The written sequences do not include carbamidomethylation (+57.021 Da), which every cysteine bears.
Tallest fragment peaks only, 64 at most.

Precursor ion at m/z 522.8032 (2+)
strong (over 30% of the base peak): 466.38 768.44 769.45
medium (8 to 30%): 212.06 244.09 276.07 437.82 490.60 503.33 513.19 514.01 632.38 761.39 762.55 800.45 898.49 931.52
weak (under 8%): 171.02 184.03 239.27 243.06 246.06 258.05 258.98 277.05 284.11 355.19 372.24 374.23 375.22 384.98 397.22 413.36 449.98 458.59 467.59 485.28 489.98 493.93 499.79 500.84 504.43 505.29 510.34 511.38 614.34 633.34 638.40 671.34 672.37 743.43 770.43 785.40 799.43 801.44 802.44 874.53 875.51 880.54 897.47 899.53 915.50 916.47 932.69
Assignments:
- 374.23: y3
- 503.33: y4
- 632.38: y5
- 761.39: y6
- 874.53: y7
- 437.82: y7++
- 931.52: y8
- 466.38: y8++
- 284.11: b3
- 413.36: b4
- 671.34: b6
- 799.43: b7
- 898.49: b8
- 485.28: y4-H2O
- 614.34: y5-H2O
- 743.43: y6-H2O
- 880.54: b8-H2O
- 514.01: parent-H2O++
- 633.34: y5 isotope
- 762.55: y6 isotope
- 875.51: y7 isotope
- 899.53: b8 isotope
- 932.69: y8 isotope
Call: LGLEEEKVK, probability 90%
PTMs: none; Molecular formula: C46H81N11O16; Calculated monoisotopic mass: 1043.5863 Da; From protein: HPr kinase/phosphorylase (hprK, A0A7W0C0S0); Observed mass: 1043.592 Da; Residues the ladder does not order: none

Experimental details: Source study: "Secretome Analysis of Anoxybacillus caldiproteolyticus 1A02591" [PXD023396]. The sample material stems from Thermaerobacillus caldiproteolyticus. The sample: strain: 1A02591; material: culture supernatant (secretome); medium: casein medium (0.3% casein, 0.2% yeast extract, artificial seawater, pH 7.5); time: 12 h growth at 55°C; extract: TCA/acetone precipitated proteins, trypsin digest; genome: JAEILW000000000. Cleaved with trypsin. How were the spectra acquired? On LTQ Orbitrap Elite, using CID. Fragments were measured at unit resolution, so match them within 0.5 m/z.